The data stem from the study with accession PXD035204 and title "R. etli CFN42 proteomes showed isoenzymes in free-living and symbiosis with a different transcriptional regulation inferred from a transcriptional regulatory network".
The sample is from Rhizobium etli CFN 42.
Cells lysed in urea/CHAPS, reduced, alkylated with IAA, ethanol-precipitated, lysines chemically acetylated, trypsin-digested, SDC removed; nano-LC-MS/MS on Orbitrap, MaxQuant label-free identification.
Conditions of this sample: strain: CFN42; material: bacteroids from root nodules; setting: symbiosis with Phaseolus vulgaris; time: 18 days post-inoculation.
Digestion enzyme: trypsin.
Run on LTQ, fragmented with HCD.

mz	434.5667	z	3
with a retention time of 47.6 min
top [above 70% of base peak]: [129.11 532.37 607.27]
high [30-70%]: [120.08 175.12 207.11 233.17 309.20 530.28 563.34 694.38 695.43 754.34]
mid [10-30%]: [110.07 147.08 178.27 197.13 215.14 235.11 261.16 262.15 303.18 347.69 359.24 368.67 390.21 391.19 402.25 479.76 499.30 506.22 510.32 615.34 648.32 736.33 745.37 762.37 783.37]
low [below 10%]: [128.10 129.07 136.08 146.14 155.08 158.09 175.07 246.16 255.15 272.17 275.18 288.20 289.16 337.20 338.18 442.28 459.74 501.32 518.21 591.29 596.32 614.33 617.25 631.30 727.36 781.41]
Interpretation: EITGRDEVLNR
Match probability: 0.99
Calculated monoisotopic mass: 1300.6735 Da
Precursor mass error: +3.6 ppm
Intensity explained: 17%
Bonds covered: 6 of 10
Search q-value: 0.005
From protein: Probable outer membrane protein (RHE_CH03512, Q2K4G8)
Protein positions: 47-57
Neutral mass: 1300.678 Da
Interpreted peaks:
158.09: y1-NH3
175.12: y1
215.14: a2
289.16: y2
402.25: y3
479.76: y8^2
501.32: y4
530.28: y9^2
783.37: b7-H2O
Another precursor seems to contribute: LFTDESR (2+, m/z 434.22): b2 261.16, y2 262.15, y3 391.19, y4 506.22, y5 607.27, y6 754.34